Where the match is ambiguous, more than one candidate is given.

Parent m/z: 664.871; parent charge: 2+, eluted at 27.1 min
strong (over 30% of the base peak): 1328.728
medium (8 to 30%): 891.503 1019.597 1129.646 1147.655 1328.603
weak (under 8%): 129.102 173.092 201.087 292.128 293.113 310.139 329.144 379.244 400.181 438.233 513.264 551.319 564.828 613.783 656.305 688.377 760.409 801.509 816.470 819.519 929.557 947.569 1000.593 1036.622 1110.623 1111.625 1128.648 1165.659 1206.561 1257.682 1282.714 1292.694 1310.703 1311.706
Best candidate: AEQAIKHLKQY (60%); AEQALKHLKQY (35%)
I/L variants: identical fragment masses.
Assignments for the first candidate: 173.092 is a2; 201.087 is b2; 292.128 is y2-18; 293.113 is y2-17; 310.139 is y2; 329.144 is b3; 379.244 is internal IKH; 400.181 is b4; 438.233 is y3; 513.264 is b5; 551.319 is y4; 564.828 is y9^2; 688.377 is y5; 760.409 is b7-18; 816.470 is y6; 891.503 is b8; 929.557 is y7; 1000.593 is y8; 1019.597 is b9; 1111.625 is y9-17; 1128.648 is y9; 1129.646 is b10-18; 1147.655 is b10; 1257.682 is y10; 1328.728 is p

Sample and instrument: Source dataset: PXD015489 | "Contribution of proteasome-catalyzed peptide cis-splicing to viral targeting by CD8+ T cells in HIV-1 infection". The sample was taken from Homo sapiens. Sample details: strain: C8166; material: T cell line cells; treatment: HIV-1 IIIB infection; extract: HLA class I-bound peptides (W6/32 immunoprecipitation). Prep note: protease digestion skipped. Instrument | Orbitrap Fusion Lumos.